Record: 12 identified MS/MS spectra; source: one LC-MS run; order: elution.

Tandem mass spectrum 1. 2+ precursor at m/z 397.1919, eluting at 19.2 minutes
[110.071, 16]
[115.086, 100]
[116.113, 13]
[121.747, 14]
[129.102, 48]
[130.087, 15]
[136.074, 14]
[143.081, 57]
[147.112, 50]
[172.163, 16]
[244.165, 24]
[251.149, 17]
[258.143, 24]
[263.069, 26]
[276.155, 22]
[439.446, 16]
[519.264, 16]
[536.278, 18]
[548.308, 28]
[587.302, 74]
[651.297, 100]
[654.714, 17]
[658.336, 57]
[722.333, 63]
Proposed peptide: AADM[+15.9949]LEK
Conf.: almost certain
Peak annotations: 147.112 y1 | 276.155 y2 | 536.278 y4 | 651.297 y5 | 722.333 y6 | 143.081 b2 | 129.102 y1-H2O | 130.087 y1-NH3 | 258.143 y2-H2O | 587.302 y5-CH4SO | 658.336 y6-CH4SO | 115.086 a2 | 263.069 internal DM[+15.9949]

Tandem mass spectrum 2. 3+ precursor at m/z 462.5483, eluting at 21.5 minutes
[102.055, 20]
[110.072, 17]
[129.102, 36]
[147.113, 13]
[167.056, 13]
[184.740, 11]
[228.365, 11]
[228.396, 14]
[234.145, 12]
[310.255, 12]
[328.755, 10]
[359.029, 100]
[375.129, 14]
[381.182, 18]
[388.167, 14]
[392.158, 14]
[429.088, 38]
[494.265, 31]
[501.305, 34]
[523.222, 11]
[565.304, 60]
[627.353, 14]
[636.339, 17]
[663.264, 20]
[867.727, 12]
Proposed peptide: KM[+15.9949]EEESAALM[+15.9949]SK
Conf.: almost certain
Peak annotations: 147.113 y1 | 234.145 y2 | 381.182 y3 | 494.265 y4 | 565.304 y5 | 636.339 y6 | 663.264 b5 | 129.102 y1-H2O | 501.305 y5-CH4SO | 102.055 imm. E

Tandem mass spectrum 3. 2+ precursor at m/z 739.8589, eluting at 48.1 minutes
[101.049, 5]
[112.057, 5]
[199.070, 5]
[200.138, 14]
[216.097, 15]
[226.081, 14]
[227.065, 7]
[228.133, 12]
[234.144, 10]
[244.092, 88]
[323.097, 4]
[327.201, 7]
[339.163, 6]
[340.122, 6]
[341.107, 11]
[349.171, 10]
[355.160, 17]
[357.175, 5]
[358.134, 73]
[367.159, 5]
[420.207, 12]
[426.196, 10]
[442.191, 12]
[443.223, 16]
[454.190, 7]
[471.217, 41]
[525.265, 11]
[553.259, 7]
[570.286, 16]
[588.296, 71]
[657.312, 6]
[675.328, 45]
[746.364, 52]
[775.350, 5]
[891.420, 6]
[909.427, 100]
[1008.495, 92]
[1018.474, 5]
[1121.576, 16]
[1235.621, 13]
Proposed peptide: NENIVYASPAADSK
Conf.: almost certain
Peak annotations: 234.144 y2 | 349.171 y3 | 420.207 y4 | 588.296 y6 | 675.328 y7 | 746.364 y8 | 909.427 y9 | 1008.495 y10 | 1121.576 y11 | 1235.621 y12 | 244.092 b2 | 358.134 b3 | 471.217 b4 | 570.286 b5 | 891.420 b8 | 657.312 y7-H2O | 226.081 b2-H2O | 227.065 b2-NH3 | 340.122 b3-H2O | 341.107 b3-NH3 | 454.190 b4-NH3 | 553.259 b5-NH3 | 216.097 a2 | 443.223 a4 | 200.138 internal NI-CO | 228.133 internal NI | 327.201 internal NIV | 339.163 internal ENI-H2O | 355.160 internal PAAD | 357.175 internal ENI | 442.191 internal PAADS

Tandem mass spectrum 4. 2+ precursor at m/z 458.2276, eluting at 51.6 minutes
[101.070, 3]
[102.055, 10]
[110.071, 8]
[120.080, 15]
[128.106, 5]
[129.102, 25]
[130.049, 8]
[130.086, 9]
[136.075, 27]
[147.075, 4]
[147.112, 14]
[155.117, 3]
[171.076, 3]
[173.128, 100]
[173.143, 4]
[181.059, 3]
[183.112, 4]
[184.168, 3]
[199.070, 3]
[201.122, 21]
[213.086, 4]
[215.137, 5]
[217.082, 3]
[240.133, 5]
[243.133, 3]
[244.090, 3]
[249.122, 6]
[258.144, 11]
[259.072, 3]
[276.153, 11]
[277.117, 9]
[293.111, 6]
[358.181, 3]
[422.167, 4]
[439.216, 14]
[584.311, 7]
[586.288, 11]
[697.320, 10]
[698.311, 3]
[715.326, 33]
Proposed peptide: SLEFYEK
Conf.: almost certain
Peak annotations: 147.112 y1 | 276.153 y2 | 439.216 y3 | 586.288 y4 | 715.326 y5 | 201.122 b2 | 129.102 y1-H2O | 130.086 y1-NH3 | 258.144 y2-H2O | 697.320 y5-H2O | 183.112 b2-H2O | 173.128 a2 | 215.137 internal LE-CO | 243.133 internal LE | 249.122 internal EF-CO | 277.117 internal EF | 293.111 internal YE | 102.055 imm. E | 120.080 imm. F | 136.075 imm. Y

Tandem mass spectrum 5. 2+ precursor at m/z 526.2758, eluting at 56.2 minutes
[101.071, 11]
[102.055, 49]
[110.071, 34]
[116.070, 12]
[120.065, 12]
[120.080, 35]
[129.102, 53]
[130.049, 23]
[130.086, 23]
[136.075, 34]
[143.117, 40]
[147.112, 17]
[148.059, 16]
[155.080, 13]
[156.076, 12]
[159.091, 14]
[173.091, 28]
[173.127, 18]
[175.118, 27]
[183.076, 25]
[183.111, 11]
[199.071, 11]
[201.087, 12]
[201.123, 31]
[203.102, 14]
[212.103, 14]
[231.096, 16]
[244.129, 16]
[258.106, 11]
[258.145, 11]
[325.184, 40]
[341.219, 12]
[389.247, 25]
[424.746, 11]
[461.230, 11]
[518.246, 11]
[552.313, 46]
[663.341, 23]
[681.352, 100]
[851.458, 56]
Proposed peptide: EAGIEYTIR
Conf.: almost certain
Peak annotations: 175.118 y1 | 389.247 y3 | 552.313 y4 | 681.352 y5 | 851.458 y7 | 201.087 b2 | 258.106 b3 | 663.341 y5-H2O | 183.076 b2-H2O | 102.055 a1 | 173.091 a2 | 136.075 imm. Y

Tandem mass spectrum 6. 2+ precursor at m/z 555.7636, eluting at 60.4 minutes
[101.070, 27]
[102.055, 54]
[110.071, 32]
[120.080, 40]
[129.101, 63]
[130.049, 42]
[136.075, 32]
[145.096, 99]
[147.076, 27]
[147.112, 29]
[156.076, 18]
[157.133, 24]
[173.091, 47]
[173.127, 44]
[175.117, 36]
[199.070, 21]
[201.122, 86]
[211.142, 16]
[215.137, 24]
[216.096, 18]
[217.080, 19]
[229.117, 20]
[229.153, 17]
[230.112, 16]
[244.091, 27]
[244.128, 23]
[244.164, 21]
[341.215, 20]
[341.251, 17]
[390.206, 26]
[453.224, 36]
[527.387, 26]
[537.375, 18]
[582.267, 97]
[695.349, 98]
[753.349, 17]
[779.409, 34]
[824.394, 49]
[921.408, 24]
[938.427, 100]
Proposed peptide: TANEIEFMR
Conf.: almost certain
Peak annotations: 175.117 y1 | 453.224 y3 | 582.267 y4 | 695.349 y5 | 824.394 y6 | 938.427 y7 | 173.091 b2 | 921.408 y7-NH3 | 145.096 a2 | 216.096 internal NE-CO | 244.091 internal NE | 102.055 imm. E | 120.080 imm. F

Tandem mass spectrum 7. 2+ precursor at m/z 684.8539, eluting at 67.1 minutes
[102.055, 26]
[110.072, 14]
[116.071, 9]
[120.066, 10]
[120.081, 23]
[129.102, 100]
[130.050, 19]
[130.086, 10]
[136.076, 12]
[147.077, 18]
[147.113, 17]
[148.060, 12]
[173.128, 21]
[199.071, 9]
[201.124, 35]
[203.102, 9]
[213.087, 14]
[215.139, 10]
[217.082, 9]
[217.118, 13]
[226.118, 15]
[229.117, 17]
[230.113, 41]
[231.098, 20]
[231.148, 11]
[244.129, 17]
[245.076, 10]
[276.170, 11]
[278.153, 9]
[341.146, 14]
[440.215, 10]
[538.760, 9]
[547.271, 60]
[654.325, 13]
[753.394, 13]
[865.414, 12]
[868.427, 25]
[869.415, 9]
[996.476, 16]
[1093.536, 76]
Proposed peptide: KFPQDVTFGAMK
Conf.: almost certain
Peak annotations: 147.113 y1 | 278.153 y2 | 654.325 y6 | 753.394 y7 | 868.427 y8 | 996.476 y9 | 1093.536 y10 | 547.271 y10++ | 276.170 b2 | 129.102 y1-H2O | 130.086 y1-NH3 | 538.760 y10-NH3++ | 341.146 internal PQD | 440.215 internal PQDV | 120.081 imm. F

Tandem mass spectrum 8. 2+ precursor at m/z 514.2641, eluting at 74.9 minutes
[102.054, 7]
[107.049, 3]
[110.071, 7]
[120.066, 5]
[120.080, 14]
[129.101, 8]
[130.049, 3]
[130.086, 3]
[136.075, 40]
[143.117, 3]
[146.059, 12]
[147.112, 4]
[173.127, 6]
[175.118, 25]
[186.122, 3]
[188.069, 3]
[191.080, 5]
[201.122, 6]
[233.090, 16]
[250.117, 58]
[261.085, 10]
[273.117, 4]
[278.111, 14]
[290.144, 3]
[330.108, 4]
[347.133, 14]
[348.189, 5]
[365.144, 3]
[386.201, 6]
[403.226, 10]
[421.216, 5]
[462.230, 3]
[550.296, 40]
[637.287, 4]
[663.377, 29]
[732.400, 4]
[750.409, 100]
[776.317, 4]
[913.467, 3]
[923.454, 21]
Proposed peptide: NYSIFLDR
Conf.: almost certain
Peak annotations: 175.118 y1 | 290.144 y2 | 403.226 y3 | 550.296 y4 | 663.377 y5 | 750.409 y6 | 913.467 y7 | 278.111 b2 | 365.144 b3 | 273.117 y2-NH3 | 386.201 y3-NH3 | 732.400 y6-H2O | 261.085 b2-NH3 | 347.133 b3-H2O | 250.117 a2 | 173.127 internal SI-CO | 201.122 internal SI | 348.189 internal SIF | 120.080 imm. F | 136.075 imm. Y

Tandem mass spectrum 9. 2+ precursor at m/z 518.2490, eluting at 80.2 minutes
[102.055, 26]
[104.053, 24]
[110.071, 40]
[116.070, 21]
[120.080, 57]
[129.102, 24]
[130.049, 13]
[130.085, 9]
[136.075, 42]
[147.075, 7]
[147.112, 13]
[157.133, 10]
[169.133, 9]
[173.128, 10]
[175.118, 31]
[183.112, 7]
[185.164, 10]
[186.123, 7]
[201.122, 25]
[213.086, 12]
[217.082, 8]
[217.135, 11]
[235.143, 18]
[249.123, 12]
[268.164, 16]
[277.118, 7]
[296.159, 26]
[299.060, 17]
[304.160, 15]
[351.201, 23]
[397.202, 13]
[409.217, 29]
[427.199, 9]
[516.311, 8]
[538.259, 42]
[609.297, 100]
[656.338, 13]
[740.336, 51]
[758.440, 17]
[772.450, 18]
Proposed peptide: [-17.0265]-QAIMAEYAR
Conf.: almost certain
Peak annotations: 175.118 y1 | 409.217 y3 | 538.259 y4 | 609.297 y5 | 740.336 y6 | 296.159 b3 | 427.199 b4 | 268.164 a3 | 102.055 imm. E | 104.053 imm. M | 136.075 imm. Y

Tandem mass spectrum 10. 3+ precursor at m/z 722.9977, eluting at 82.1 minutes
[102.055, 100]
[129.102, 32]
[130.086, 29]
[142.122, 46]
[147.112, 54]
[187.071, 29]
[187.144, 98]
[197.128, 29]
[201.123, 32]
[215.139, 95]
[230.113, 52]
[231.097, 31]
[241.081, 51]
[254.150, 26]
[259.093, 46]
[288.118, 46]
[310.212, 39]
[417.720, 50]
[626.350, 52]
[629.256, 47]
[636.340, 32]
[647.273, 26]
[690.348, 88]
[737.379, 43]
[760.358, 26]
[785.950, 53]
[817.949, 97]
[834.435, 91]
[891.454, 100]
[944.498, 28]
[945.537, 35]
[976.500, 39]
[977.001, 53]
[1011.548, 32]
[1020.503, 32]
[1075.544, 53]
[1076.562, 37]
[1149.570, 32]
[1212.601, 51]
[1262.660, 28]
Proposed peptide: ELQEM[+15.9949]LEEEEGPTENFVK
Conf.: almost certain
Peak annotations: 147.112 y1 | 197.128 y3++ | 254.150 y4++ | 636.340 y5 | 737.379 y6 | 834.435 y7 | 417.720 y7++ | 891.454 y8 | 1020.503 y9 | 647.273 b5 | 760.358 b6 | 129.102 y1-H2O | 130.086 y1-NH3 | 629.256 b5-H2O | 102.055 a1 | 215.139 a2

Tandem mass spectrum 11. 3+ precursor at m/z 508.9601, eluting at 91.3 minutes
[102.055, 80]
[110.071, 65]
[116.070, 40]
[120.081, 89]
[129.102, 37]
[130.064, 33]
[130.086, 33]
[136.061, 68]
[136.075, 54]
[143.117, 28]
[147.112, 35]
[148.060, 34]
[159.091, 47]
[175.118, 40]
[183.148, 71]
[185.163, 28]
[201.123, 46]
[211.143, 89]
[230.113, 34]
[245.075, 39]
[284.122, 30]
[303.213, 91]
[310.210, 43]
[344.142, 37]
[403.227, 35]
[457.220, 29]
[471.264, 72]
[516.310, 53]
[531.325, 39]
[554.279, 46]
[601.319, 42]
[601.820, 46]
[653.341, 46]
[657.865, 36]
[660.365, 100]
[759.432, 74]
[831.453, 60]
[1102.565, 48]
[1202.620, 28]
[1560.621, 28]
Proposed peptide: LPLVDEVVELDKR
Conf.: almost certain
Peak annotations: 175.118 y1 | 303.213 y2 | 531.325 y4 | 660.365 y5 | 759.432 y6 | 1102.565 y9 | 601.319 y10++ | 657.865 y11++ | 471.264 y12+++ | 211.143 b2 | 183.148 a2 | 310.210 internal PLV | 344.142 internal VDE | 554.279 internal PLVDE | 102.055 imm. E | 601.820 y10++ M+1

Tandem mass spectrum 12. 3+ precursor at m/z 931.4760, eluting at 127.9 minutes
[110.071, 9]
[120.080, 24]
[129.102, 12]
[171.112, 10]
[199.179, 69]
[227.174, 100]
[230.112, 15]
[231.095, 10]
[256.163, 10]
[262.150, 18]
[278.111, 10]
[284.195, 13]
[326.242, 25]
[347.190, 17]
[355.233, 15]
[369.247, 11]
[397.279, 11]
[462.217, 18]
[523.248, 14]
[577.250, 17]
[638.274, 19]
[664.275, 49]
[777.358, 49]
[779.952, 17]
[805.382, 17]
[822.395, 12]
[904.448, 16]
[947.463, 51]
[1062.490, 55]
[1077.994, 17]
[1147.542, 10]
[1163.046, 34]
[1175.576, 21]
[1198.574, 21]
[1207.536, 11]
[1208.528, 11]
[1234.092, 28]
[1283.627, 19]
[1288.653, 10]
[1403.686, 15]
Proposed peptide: ILVAAGLTEDDYKDLIDGIISDDAEK
Conf.: almost certain
Peak annotations: 347.190 y3 | 462.217 y4 | 664.275 y6 | 777.358 y7 | 947.463 y9 | 1062.490 y10 | 1175.576 y11 | 1288.653 y12 | 1403.686 y13 | 1077.994 y19++ | 1163.046 y21++ | 1198.574 y22++ | 1234.092 y23++ | 1283.627 y24++ | 227.174 b2 | 326.242 b3 | 397.279 b4 | 129.102 y1-H2O | 199.179 a2 | 171.112 internal VA | 231.095 internal TE | 284.195 internal LVA | 355.233 internal LVAA

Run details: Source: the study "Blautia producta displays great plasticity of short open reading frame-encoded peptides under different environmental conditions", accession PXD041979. In terms of species, the sample is from Blautia producta ATCC 27340 = DSM 2950. These conditions combined YCFA or BHI medium, different pH values and supplements (yeast extract, short-chain fatty acids or LPS). Full proteomes and low-molecular-weight fractions (after acidic or basic depletion of large proteins) were analysed by bottom-up proteomics, and two conditions were also analysed by top-down proteomics. Conditions of this sample: strain: DSM 2950; genome: CP039126; material: cells; time: exponential phase; medium: YCFA; extract: low-molecular-weight fraction, basic depletion (ACN/TEAB). Proteolytic enzyme: trypsin. Tandem mass spectra were obtained by HCD.